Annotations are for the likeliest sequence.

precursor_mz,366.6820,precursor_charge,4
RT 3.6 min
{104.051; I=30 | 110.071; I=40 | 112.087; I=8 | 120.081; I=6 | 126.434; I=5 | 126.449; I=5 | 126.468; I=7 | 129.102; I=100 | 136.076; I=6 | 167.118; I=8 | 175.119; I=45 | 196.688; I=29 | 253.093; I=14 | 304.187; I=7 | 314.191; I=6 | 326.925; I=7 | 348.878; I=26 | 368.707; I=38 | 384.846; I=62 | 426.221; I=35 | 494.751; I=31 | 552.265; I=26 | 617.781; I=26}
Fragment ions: 175.119 [y1 +R]; 304.187 [y4++ +YIR]; 368.707 [y5++ +E]; 426.221 [y6++ +D]; 494.751 [y7++ +H]; 552.265 [y8++ +D]; 617.781 [y9++ +M]; 314.191 [y2-NH3]; 253.093 [internal-DH]; 104.051 [imm M]; 110.071 [imm H]; 112.087 [imm R-NH3]; 136.076 [imm Y]
Candidate peptides:
  TKMDHDEYIRR (prob. 99%)
Calculated monoisotopic mass: 1462.6987 Da | Error: +0.1 ppm | Explained intensity: 55% | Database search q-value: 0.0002 | Protein: Glucose-6-phosphate 1-dehydrogenase (SMACR_04606, A0A8S8ZYY3) | Location: 57-67 | Precursor neutral mass: 1462.699 Da | Residues whose order the peaks leave open: T1-K2, Y8-R10

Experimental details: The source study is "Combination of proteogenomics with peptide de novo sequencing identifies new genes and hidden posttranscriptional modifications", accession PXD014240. Species of origin: Sordaria macrospora. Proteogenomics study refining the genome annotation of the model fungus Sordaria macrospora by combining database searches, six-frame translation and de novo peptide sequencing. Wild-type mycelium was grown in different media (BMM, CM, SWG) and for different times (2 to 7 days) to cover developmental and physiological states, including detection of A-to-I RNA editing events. Sample details: strain: R19027 (wild type); genotype: wild type; genome: PRJNA391581; material: mycelium; time: 7 days; medium: BMM liquid medium; method: trypsin digestion, pH 8. Digest: trypsin.